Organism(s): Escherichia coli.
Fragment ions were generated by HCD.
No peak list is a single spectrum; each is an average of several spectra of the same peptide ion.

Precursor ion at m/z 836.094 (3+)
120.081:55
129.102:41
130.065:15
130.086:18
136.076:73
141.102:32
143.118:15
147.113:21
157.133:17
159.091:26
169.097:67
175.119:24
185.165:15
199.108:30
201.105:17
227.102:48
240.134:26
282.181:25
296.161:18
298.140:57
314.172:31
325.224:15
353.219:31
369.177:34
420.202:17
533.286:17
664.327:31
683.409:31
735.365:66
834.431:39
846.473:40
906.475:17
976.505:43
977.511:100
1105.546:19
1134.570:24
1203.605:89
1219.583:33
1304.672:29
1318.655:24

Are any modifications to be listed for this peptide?
No, nothing to report.

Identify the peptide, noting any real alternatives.
KGDVVAIYMPMVPEAAVAMLACAR
How sure: 0.99

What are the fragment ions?
136.076 → Imm-Y
169.097 → b2-NH3
175.119 → y1
199.108 → int. PE-CO
227.102 → int. PE
298.140 → int. PEA
314.172 → int. DVV
369.177 → int. PEAA
420.202 → y4
533.286 → y5
664.327 → y6
683.409 → b7
735.365 → y7
834.431 → y8
846.473 → b8
976.505 → y10
977.511 → b9
1105.546 → y11
1304.672 → b12

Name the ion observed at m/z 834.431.
The ion y8 gives the peak at m/z 834.431; it corresponds to the last 8 residues (VAMLACAR), charge 1+.